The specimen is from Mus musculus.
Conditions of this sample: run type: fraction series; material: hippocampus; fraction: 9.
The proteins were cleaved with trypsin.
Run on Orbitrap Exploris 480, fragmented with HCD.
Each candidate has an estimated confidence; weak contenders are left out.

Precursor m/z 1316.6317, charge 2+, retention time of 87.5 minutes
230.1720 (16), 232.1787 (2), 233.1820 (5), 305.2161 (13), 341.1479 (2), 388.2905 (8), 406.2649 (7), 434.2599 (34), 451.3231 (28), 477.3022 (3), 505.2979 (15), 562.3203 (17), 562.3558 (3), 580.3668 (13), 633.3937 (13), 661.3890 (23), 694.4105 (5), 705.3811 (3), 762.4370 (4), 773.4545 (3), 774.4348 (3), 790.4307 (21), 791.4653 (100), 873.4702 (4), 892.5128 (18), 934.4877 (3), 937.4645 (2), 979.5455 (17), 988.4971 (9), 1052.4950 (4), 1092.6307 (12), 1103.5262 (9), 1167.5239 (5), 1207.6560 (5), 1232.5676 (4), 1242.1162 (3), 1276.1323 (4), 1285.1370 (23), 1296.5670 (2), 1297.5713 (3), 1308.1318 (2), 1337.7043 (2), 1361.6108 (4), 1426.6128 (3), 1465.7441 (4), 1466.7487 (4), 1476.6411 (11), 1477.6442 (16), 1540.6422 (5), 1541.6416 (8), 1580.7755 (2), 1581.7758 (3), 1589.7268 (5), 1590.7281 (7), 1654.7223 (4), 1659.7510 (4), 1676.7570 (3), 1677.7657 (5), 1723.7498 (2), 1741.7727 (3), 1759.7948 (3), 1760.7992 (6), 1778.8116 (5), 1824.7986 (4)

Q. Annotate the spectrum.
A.
451.3231 y1 +K(tmtpro)
580.3668 y2 +E
694.4105 y3 +N
791.4653 y4 +P
892.5128 y5 +T
979.5455 y6 +S
1092.6307 y7 +L
1207.6560 y8 +D
1465.7441 y10 +EE
1580.7755 y11 +D
434.2599 b1 +(tmtpro)-E
505.2979 b2 +A
562.3203 b3 +G
661.3890 b4 +V
790.4307 b5 +E
937.4645 b6 +M(ox)
1052.4950 b7 +D
1167.5239 b8 +D
1296.5670 b9 +E
1540.6422 b11 +ED
562.3558 y2-H2O
773.4545 y4-H2O
774.4348 y4-NH3
873.4702 b6-CH4SO
988.4971 b7-CH4SO
1103.5262 b8-CH4SO
1232.5676 b9-CH4SO
1361.6108 b10-CH4SO
1476.6411 b11-CH4SO
1589.7268 b12-CH4SO
1676.7570 b13-CH4SO
406.2649 a1
477.3022 a2
633.3937 a4
762.4370 a5
1308.1318 prec-NH3(2+)
341.1479 internal PNE
305.2161 tag ion
1297.5713 b9+i
1466.7487 y10+i
1477.6442 b11-CH4SO+i
1541.6416 b11+i
1581.7758 y11+i
1590.7281 b12-CH4SO+i
1677.7657 b13-CH4SO+i

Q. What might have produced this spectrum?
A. (tmtpro)-EAGVEM(ox)DDEEDLSTPNEK(tmtpro)
Assignment confidence: confident, 99%

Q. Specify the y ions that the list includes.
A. y1, y2, y3, y4, y5, y6, y7, y8, y10 and y11.

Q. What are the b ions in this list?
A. b1, b2, b3, b4, b5, b6, b7, b8, b9 and b11.

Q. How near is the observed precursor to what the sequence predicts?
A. The theoretical value, m/z 1316.6250, yields a relative error of +5.1 ppm.

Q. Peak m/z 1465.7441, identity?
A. Peak at m/z 1465.7441, assigned y10: the last 10 residues (EEDLSTPNEK), charge 1+.